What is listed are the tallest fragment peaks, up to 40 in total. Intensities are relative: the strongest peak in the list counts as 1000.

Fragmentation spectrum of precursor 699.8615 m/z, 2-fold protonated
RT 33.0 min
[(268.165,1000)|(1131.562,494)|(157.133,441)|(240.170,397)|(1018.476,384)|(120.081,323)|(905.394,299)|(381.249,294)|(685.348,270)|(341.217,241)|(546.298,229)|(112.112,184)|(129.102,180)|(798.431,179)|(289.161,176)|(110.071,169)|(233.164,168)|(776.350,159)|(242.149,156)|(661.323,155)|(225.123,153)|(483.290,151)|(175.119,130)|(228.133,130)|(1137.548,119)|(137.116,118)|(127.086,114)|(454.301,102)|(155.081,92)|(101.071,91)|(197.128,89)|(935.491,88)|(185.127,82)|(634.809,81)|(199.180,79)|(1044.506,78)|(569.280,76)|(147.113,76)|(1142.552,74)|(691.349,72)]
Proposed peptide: (+26.02)-LQLLEDDKENR
Reliability: fairly high, 85%
Monoisotopic mass: 1397.7151 Da; Error: -4.7 ppm; Share of listed intensity explained: 53%; Bonds covered: 8 of 10; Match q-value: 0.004; Protein: Poly [ADP-ribose] polymerase 1 (PARP1, P09874); Location: 572-582
Ion assignments: 101.071 imm(Q) | 112.112 a1 | 175.119 y1 | 240.170 a2 | 242.149 internal QL | 268.165 b2 | 289.161 y2 | 381.249 b3 | 546.298 y4 | 661.323 y5 | 691.349 parent-NH3 2+ | 776.350 y6 | 905.394 y7 | 1018.476 y8 | 1131.562 y9

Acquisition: Material from Homo sapiens was analysed. Sample conditions: strain: HEK293T; material: nuclear extract pull-down; extract: mononucleosome pull-down, in-gel digest; bait: H2AK119ub1 mononucleosome and unmodified H2A mononucleosome mixed. The protein sample was treated with trypsin for digestion. Precursors were fragmented using HCD; instrument: Q Exactive.